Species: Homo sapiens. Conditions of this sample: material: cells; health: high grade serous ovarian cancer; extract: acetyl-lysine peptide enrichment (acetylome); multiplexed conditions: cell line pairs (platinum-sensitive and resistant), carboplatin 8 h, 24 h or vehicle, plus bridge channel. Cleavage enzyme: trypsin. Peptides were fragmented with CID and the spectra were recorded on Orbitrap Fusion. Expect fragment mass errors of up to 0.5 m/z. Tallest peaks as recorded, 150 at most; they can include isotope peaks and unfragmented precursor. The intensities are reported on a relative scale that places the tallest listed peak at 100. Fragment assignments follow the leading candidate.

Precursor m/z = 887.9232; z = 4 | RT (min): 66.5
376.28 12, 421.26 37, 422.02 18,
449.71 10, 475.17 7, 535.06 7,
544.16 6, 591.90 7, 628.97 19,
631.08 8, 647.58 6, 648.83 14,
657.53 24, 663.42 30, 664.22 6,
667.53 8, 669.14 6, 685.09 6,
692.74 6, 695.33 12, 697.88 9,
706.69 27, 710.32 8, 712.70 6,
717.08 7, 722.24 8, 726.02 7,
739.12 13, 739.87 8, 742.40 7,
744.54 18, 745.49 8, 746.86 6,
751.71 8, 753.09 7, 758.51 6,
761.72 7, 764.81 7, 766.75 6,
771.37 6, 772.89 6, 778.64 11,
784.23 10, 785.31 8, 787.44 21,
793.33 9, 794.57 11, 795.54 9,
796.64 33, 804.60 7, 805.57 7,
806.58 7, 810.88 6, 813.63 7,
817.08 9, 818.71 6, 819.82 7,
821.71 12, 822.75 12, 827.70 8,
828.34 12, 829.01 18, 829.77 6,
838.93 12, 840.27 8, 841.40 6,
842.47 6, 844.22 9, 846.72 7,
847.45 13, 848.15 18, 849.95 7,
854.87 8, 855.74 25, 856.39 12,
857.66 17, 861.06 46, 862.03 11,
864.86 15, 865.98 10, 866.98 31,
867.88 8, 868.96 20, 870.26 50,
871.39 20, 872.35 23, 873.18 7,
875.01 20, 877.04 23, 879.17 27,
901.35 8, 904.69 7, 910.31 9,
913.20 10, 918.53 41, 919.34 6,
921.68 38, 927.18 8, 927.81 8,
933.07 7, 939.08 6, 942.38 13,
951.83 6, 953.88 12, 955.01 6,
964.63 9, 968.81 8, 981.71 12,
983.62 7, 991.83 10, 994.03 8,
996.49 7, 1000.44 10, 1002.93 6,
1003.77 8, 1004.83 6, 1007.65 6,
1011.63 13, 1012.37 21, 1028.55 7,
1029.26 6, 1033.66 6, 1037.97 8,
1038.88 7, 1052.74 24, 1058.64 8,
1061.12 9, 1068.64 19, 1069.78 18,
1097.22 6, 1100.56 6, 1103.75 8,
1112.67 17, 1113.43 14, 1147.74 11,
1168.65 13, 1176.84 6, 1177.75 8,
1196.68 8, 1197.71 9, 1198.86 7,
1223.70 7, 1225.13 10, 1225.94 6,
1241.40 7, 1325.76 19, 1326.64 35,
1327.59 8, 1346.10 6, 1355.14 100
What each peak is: 376.28 is y1 +K(+229.16) | 647.58 is y3 +TK(+42.01) | 744.54 is y4 +P | 421.26 is y5^2 +P | 796.64 is y12^2 | 861.06 is y13^2 +E | 918.53 is y14^2 +D | 1011.63 is y16^2 +DA | 1112.67 is y18^2 +SD | 921.68 is b6 | 1068.64 is b7 +F | 1196.68 is b8 +Q | 1325.76 is b9 +E | 663.42 is b9^2 | 857.66 is b13^2 | 1225.13 is b19^2 | 745.49 is y4 isotope
Possible identities:
* (+229.16)-VVDYSQFQESDDADEDYGRDSGPPTK(+42.01)K(+229.16) (0.99)
Mass error: +0.1 ppm
Matched intensity: 20%
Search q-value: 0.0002
Taxon: Homo sapiens
Order not shown by the fragments: V1-Q6, S10-D11, D12-A13, D16-R19, D20-G22, T25-K26